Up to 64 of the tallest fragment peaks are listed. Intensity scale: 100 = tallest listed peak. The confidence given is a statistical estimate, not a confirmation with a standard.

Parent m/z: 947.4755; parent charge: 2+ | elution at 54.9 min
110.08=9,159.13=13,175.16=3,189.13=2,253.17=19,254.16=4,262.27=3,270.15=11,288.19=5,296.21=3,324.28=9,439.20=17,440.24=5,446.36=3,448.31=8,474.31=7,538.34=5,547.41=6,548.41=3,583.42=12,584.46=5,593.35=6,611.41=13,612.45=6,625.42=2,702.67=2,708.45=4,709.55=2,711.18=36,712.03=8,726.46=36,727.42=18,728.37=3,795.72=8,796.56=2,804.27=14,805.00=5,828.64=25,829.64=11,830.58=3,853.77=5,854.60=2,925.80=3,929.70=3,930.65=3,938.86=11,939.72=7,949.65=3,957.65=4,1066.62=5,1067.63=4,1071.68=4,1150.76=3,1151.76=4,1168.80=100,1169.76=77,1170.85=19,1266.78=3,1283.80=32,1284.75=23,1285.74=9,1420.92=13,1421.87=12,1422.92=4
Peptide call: TSVWHDPNEPAIVSVSR
Probability: 0.99
Molecular formula: C83H128N24O27; Share of listed intensity explained: 78%; Protein match: Ubiquinol cytochrome c oxidoreductase, putative (TGME49_320220, A0A125YZC1); Residues: 265-281; Order not shown by the fragments: T1-S2, P10-I12, S14-V15
Peaks accounted for:
110.08  immonium H
159.13  immonium W
175.16  y1
189.13  b2
262.27  y2
270.15  b3-H2O
288.19  b3
446.36  a4
448.31  y4
474.31  b4
547.41  y5
548.41  y5 isotope
583.42  a5
593.35  b5-H2O
611.41  b5
612.45  b5 isotope
708.45  b6-H2O
711.18  y13++
726.46  b6
727.42  b6 isotope
804.27  y14++
828.64  y8
829.64  y8 isotope
853.77  y15++
938.86  prec-H2O++
957.65  y9
1066.62  b9
1067.63  b9 isotope
1071.68  y10
1150.76  y11-H2O
1151.76  y11-NH3
1168.80  y11
1169.76  y11 isotope
1266.78  y12-NH3
1283.80  y12
1284.75  y12 isotope
1420.92  y13
1421.87  y13 isotope

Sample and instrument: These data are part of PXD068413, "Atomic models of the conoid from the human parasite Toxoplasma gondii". The sample was obtained from Toxoplasma gondii. Protease used: trypsin. For these measurements the instrument was Orbitrap Eclipse. MS2 resolution: low (0.5 m/z tolerance).